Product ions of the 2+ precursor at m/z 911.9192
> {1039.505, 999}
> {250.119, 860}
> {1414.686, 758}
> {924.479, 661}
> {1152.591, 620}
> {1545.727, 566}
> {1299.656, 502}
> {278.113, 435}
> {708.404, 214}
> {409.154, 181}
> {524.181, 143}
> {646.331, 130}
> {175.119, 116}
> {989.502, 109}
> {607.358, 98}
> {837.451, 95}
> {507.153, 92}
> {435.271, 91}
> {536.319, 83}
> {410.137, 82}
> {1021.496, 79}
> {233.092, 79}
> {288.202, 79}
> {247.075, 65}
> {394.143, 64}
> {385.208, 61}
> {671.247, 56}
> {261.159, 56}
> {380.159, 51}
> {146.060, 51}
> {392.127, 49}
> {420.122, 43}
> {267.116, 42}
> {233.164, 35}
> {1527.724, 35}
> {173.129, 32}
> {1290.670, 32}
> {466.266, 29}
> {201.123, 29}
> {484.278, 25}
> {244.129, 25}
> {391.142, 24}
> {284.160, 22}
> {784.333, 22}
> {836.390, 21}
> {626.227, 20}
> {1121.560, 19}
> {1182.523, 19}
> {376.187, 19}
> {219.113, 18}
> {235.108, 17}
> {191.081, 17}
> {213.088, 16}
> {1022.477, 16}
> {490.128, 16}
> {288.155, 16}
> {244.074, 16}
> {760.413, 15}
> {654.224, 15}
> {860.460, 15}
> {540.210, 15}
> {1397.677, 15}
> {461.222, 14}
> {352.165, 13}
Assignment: NYMDFLDSETATFIR
Probability correct: 99%
Runners-up: none found
Modifications: none
Molecular formula: C81H119N19O27S
Theoretical neutral mass: 1821.8244 Da
Precursor error: -0.3 ppm
Intensity explained: 87%
Backbone bonds with an ion: 13 of 14
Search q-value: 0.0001
Protein match: Elongator complex protein 1 (Elp1, Q7TT37)
Residues: 1120-1134
Identified fragments:
175.119  y1
233.164  internal FL-CO
247.075  internal MD
250.119  a2
261.159  internal FL
278.113  b2
288.202  y2
376.187  internal DFL
391.142  b3-H2O
392.127  b3-NH3
394.143  internal MDF
409.154  b3
410.137  internal YMD
435.271  y3
507.153  b4-NH3
524.181  b4
536.319  y4
607.358  y5
654.224  b5-NH3
671.247  b5
708.404  y6
784.333  b6
837.451  y7
924.479  y8
1021.496  y9-H2O
1022.477  y9-NH3
1039.505  y9
1152.591  y10
1299.656  y11
1414.686  y12
1527.724  y13-H2O
1545.727  y13

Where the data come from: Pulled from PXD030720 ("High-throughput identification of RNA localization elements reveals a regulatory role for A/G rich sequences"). Sample: Mus musculus. Sample conditions: material: RNA pull-down eluate from differentiated neuronal cell lysate; extract: desthiobiotinylated RNA affinity purification. Peptides were produced with trypsin as the protease. Spectra from Q Exactive HF. Note that fragments of known charge are reported as if singly charged.